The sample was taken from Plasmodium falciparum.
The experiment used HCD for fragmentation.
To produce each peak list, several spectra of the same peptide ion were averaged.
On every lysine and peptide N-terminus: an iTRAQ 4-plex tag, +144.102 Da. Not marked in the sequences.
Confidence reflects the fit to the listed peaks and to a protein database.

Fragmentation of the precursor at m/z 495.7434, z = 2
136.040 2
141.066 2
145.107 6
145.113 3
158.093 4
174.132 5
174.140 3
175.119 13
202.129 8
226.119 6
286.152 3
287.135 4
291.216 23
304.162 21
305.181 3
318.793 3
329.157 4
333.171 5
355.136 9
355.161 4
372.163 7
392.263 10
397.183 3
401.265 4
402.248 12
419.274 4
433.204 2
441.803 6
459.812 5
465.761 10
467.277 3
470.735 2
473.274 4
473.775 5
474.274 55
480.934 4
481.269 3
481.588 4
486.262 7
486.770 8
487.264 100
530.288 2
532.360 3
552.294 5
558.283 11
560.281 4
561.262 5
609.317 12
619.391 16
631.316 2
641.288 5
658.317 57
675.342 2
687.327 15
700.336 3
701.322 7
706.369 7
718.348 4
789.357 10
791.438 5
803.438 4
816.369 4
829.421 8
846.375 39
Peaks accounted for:
145.107  whole tag
158.093  y1-NH3
175.119  y1
202.129  b1
286.152  y2-H2O
287.135  y2-NH3
304.162  y2
305.181  a2
333.171  b2
355.161  int PQE
433.204  y3
530.288  a4
558.283  b4
561.262  y4
641.288  y5-NH3
658.317  y5
687.327  b5
789.357  y6
816.369  b6
Candidate: GMPQEER (secure)
PTMs: only the fixed ones; Elemental formula: C37[13C]3H67N12[15N]O14S; Theoretical neutral mass: 989.4722 Da; Intensity explained: 29%; Cleavages seen: 6 of 6; Order not fixed by the main ion series: none